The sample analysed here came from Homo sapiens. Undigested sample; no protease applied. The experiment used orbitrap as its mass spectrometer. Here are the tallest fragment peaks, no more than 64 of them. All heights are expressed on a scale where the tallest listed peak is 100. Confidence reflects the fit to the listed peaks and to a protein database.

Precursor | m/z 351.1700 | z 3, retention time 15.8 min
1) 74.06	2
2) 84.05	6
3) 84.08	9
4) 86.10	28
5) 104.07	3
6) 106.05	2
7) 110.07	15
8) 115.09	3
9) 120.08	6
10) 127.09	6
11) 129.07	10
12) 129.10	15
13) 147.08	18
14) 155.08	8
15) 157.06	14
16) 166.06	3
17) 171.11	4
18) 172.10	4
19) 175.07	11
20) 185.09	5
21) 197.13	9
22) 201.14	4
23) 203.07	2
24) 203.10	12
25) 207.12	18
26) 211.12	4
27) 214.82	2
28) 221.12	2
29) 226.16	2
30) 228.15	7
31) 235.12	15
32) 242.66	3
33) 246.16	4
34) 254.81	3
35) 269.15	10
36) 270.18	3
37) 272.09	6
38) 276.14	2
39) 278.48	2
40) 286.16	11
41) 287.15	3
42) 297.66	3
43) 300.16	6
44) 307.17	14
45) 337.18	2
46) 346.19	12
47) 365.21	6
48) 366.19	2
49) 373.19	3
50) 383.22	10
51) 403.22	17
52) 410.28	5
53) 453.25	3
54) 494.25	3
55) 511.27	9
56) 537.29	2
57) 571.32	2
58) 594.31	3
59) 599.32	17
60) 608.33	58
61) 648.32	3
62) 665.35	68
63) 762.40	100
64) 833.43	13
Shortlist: {"SSDPGPQHRA": "99%"}
Mods: none
Formula: C42H66N16O16
Cleavages seen: 7 of 9
Protein match: Transmembrane prolyl 4-hydroxylase (P4HTM, Q9NXG6)
Taxon: Homo sapiens
Observed mass: 1050.488 Da
Order not shown by the fragments: R9-A10
Identified fragments:
m/z 246.16: y2
m/z 383.22: y3
m/z 511.27: y4
m/z 608.33: y5
m/z 665.35: y6
m/z 762.40: y7
m/z 254.81: y7+++
m/z 175.07: b2
m/z 228.15: y2-H2O
m/z 365.21: y3-H2O
m/z 366.19: y3-NH3
m/z 494.25: y4-NH3
m/z 648.32: y6-NH3
m/z 373.19: y7-NH3++
m/z 157.06: b2-H2O
m/z 272.09: b3-H2O
m/z 147.08: a2
m/z 127.09: PG-CO internal
m/z 155.08: PG internal
m/z 203.07: SD internal
m/z 84.05: immonium Q-NH3
m/z 110.07: immonium H